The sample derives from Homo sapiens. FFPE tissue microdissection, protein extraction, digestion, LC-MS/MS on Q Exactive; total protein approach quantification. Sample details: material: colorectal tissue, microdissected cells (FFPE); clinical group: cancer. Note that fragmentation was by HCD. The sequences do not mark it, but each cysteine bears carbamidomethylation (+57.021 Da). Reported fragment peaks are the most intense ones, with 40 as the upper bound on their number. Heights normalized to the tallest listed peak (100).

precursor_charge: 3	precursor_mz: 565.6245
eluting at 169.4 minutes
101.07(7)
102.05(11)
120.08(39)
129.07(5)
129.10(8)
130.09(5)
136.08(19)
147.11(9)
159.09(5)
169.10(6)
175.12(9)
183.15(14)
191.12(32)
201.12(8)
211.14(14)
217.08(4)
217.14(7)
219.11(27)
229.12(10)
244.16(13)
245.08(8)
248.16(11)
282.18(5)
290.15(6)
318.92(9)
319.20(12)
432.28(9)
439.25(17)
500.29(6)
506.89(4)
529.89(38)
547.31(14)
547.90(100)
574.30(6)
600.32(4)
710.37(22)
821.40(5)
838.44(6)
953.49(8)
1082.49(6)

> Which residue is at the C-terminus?
K = lysine.

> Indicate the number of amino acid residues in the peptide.
Its length is 15 residues.

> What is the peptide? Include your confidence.
AFAPLLDEQYDLATK
Assignment confidence: 99%
Next best: none

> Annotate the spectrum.
- Q immonium, 101.07
- E immonium, 102.05
- F immonium, 120.08
- y1-H2O, 129.10
- y1-NH3, 130.09
- Y immonium, 136.08
- y1, 147.11
- AP internal, 169.10
- PL-CO internal, 183.15
- a2, 191.12
- LD-CO internal, 201.12
- PL internal, 211.14
- DE-CO internal, 217.08
- b2, 219.11
- LD internal, 229.12
- DE internal, 245.08
- y2, 248.16
- APL internal, 282.18
- b3, 290.15
- y3, 319.20
- y4, 432.28
- PLLD internal, 439.25
- b5, 500.29
- y5, 547.31
- y6, 710.37
- y7-NH3, 821.40
- y7, 838.44
- y9, 1082.49

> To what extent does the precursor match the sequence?
theoretical_mz=565.6260; error=-2.7 ppm.

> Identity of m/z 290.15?
The signal at m/z 290.15 corresponds to b3, namely the first 3 residues (AFA), charge 1+.